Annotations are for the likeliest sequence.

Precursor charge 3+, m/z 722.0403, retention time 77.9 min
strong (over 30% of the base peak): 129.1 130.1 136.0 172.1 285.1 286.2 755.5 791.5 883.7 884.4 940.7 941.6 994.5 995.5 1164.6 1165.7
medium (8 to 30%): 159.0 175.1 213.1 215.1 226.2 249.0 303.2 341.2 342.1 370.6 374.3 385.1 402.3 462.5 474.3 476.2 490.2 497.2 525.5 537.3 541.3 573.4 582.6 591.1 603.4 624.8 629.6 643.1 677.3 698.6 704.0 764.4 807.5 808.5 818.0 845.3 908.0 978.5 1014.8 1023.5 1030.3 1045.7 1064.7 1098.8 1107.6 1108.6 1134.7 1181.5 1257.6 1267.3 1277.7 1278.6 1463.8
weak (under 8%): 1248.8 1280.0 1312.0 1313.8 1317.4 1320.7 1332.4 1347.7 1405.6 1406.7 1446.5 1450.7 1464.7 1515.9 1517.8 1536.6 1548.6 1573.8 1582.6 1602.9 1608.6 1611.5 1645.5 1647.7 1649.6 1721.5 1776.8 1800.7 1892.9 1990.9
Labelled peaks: y1 +R 175.1 | y2 +K 303.2 | y3 +V 402.3 | y5 +FQ 677.3 | y6 +S 764.4 | y8 +TE 994.5 | y9 +I 1107.6 | y10 +G 1164.6 | y10²⁺ 582.6 | y11 +L 1277.7 | y12 +E 1406.7 | y12²⁺ 704.0 | y13 +G 1463.8 | y16²⁺ +GDM 883.7 | y17²⁺ +I 940.7 | b2 +NG 172.1 | b3 +I 285.1 | b16²⁺ 818.0 | y3-NH3 385.1 | y11 iso1 1278.6 | y13 iso1 1464.7
Matches: {"NGIIGDMGELGITESFQVKR": "very high, 99%"}
Elemental formula: C93H154N26O31S; Intensity explained: 36%; Cleavages seen: 15 of 19; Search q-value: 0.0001; Protein match: T-complex protein 1 subunit beta (cct2.L, A0A1L8GYM0); Taxon: Xenopus laevis; Neutral mass: 2163.099 Da; Order not fixed by the main ion series: N1-G2, G5-M7, T13-E14

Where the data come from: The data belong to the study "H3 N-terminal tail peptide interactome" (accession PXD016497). Material from Xenopus laevis was analysed. Sample details: material: egg extract; extract: biotinylated H3.3 N-terminal tail peptide pull-down, streptavidin beads. Proteins were proteolysed with trypsin. For these measurements the instrument was Orbitrap Fusion and fragmentation was done by HCD. Fragments were measured at unit resolution, so match them within 0.5 m/z.